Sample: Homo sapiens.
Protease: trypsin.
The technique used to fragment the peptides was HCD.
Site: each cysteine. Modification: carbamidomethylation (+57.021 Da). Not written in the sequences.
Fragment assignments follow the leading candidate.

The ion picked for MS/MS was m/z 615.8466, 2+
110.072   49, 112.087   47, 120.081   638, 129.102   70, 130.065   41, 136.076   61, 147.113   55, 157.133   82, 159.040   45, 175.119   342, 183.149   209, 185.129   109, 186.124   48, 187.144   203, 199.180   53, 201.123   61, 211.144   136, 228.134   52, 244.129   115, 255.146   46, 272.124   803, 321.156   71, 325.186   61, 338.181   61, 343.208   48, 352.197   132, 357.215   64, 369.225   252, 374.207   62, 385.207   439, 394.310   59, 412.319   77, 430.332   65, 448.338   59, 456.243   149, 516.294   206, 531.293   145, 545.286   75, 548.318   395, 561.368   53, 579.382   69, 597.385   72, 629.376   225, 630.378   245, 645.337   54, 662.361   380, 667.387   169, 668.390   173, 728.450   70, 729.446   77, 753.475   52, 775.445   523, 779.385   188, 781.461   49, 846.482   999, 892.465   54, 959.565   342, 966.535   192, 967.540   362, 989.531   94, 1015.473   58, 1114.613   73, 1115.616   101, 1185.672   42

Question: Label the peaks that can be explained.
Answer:
175.119  y1 +R
338.181  y2 +Y
548.318  y4 +PL
662.361  y5 +N
775.445  y6 +L
846.482  y7 +A
959.565  y8 +I
159.040  b1 +[Carbamyl]-D
272.124  b2 +I
385.207  b3 +I
456.243  b4 +A
321.156  y2-NH3
531.293  y4-NH3
645.337  y5-NH3
244.129  a2
357.215  a3
157.133  IA-CO internal
183.149  PL-CO internal
185.129  IA internal
211.144  PL internal
228.134  LN internal
325.186  LNP internal
374.207  PLY internal
112.087  imm R-NH3
136.076  imm Y

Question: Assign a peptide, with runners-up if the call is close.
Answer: [Carbamyl]-DIIALNPLYR (99%)
Likely co-fragmented peptide: SVRPGVAIADFVIFPPR [z=3] - b3 343.208, y3 369.225, y4 516.294, y5 629.376, b7 667.387, b10 966.535